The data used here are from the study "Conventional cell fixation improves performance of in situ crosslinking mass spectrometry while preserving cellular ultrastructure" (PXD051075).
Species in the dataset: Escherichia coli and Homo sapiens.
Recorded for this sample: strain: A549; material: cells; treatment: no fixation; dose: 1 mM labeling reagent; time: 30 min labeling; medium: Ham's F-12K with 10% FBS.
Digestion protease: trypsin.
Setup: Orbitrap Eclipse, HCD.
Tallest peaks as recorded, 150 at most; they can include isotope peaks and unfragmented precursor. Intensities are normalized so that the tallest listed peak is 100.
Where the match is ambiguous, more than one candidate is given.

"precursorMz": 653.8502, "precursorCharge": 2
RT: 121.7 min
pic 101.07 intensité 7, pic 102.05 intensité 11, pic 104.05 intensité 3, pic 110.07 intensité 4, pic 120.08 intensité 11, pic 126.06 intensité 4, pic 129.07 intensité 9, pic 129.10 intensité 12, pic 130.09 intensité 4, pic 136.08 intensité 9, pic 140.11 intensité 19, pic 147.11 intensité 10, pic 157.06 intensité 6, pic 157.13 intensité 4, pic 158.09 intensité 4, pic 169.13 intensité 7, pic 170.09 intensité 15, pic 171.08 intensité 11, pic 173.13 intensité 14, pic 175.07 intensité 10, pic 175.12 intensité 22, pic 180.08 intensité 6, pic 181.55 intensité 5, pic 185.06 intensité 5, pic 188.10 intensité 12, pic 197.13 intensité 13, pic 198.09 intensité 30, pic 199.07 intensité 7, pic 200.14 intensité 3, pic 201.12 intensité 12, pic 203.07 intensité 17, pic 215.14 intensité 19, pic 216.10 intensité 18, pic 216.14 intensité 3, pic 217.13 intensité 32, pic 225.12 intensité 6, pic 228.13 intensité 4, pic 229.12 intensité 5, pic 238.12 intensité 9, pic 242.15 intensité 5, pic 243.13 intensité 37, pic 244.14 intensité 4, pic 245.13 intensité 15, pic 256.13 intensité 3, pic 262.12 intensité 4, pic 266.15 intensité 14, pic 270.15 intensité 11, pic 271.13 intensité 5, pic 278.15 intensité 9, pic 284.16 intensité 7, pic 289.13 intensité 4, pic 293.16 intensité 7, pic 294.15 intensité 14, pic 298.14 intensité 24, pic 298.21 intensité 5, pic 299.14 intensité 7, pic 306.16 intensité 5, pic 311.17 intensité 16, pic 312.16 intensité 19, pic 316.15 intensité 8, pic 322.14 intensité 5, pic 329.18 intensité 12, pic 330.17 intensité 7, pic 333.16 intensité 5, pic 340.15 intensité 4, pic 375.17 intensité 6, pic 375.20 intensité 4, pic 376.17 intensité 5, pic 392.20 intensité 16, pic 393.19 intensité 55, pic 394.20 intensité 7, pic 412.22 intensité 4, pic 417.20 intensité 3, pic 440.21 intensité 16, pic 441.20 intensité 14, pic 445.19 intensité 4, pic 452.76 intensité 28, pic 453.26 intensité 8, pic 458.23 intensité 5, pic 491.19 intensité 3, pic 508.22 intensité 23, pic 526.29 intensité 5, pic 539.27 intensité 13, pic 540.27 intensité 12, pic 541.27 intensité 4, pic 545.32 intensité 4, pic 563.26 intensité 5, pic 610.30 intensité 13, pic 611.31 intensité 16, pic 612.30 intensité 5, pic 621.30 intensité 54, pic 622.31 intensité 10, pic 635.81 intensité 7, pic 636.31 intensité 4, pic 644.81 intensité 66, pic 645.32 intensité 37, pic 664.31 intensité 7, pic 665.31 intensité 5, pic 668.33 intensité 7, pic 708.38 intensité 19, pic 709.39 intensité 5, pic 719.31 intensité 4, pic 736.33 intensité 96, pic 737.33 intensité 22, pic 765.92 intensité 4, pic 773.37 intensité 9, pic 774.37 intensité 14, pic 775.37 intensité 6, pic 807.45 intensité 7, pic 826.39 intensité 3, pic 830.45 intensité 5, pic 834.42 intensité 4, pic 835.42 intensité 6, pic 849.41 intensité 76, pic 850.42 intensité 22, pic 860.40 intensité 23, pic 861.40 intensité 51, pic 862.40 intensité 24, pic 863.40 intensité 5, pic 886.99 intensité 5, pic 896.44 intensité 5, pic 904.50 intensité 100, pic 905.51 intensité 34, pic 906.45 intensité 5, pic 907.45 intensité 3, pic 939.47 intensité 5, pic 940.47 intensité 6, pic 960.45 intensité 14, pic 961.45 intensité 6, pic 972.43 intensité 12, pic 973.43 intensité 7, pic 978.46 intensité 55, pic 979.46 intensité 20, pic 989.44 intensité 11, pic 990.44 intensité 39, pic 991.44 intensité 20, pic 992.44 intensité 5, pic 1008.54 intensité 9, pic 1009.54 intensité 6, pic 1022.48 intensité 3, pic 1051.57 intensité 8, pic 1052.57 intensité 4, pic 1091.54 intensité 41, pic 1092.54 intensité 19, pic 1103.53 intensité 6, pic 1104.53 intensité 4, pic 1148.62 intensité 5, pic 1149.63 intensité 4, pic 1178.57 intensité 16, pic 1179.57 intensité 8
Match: ASPFPVYK[+56.0262]WR 40%
Fragment ions: y6 at 904.50, y6 isotope at 905.51, y6++ at 452.76, y1 at 175.12, y4 at 708.38, F immonium at 120.08, Y immonium at 136.08, b3-H2O at 238.12, y6++ isotope at 453.26, y7 at 1051.57, y5 at 807.45, y7++ at 526.29, y8 at 1148.62, y4 isotope at 709.39, y7 isotope at 1052.57, y3 at 545.32, y1-NH3 at 158.09, y8 isotope at 1149.63, a3 at 228.13, b3 at 256.13